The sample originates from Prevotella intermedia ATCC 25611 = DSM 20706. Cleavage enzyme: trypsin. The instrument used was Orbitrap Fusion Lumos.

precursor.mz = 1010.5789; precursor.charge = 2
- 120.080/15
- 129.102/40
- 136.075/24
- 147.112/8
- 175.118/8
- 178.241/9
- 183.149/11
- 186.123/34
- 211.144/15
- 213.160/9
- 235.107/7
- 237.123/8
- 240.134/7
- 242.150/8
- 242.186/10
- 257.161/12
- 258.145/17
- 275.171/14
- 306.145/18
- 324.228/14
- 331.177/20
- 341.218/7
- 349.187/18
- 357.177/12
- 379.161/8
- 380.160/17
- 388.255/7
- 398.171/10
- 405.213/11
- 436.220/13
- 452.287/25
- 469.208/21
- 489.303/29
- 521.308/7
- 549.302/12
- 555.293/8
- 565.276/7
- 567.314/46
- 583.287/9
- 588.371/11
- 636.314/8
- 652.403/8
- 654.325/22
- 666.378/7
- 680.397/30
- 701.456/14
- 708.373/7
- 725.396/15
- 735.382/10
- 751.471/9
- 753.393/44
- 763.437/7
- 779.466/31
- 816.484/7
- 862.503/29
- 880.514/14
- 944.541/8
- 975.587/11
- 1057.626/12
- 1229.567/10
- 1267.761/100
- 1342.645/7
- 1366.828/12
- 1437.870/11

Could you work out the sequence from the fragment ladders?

The precursor sits at m/z 1010.5789 with charge 2+, so the neutral mass is 2019.143 Da.

y series from the C-terminal end, starting value H2O + H+ (19.018):
y1 147.112: +128.094 = K
y2 275.171: +128.059 = Q
y3 388.255: +113.084 = L/I
y4 489.303: +101.048 = T
y5 588.371: +99.068 = V
y6 701.456: +113.085 = L/I
y7 816.484: +115.028 = D
y8 944.541: +128.057 = Q
y9 1057.626: +113.085 = L/I
y11 1267.761: +210.135 = a mass that would fit L/I + P
y12 1366.828: +99.067 = V
y13 1437.870: +71.042 = A
How far from the last y ion to MH+? 582.28 = a gap that this step does not resolve

b ladder as read from the N-terminus, with a proton (1.007) as the base:
b2 186.123: +185.116 = a mass that would fit G + K
b3 349.187: +163.064 = Y
b4 436.220: +87.033 = S
b5 583.287: +147.067 = F
b6 654.325: +71.038 = A
b7 753.393: +99.068 = V

Putting the steps together: <185.116>YSFAV<210.135>LQDLVTLQK. This is not a full sequence. L stands for leucine or isoleucine, which have the same mass.

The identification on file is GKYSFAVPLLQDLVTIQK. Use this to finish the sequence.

185.116 Da is GK, whose residues add up to 185.116.
210.135 Da is PL, whose residues add up to 210.137.
Peptide mass: 2019.140 Da (calculated).

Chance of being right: 0.99
Fragment matches: y(1) +K 147.112, y(2) +Q 275.171, y(3) +I 388.255, y(4) +T 489.303, y(5) +V 588.371, y(6) +L 701.456, y(7) +D 816.484, y(8) +Q 944.541, y(9) +L 1057.626, y(11) +PL 1267.761, y(12) +V 1366.828, y(13) +A 1437.870, b(2) +GK 186.123, b(3) +Y 349.187, b(4) +S 436.220, b(5) +F 583.287, b(6) +A 654.325, b(7) +V 753.393, y(1)-H2O 129.102, y(2)-H2O 257.161, y(2)-NH3 258.145, b(3)-H2O 331.177, b(5)-H2O 565.276, b(6)-H2O 636.314, b(7)-H2O 735.382, a(5) 555.293, a(7) 725.396, int PL-CO 183.149, int PL 211.144, int LV 213.160, int SF 235.107, int LQ 242.150, int SFA 306.145, int PLL 324.228, int LQD 357.177, int YSF-H2O 380.160, int YSF 398.171, int SFAV 405.213, int PLLQ 452.287, int YSFA 469.208, int PLLQD 567.314, int PLLQDL 680.397, imm. F 120.080, imm. Y 136.075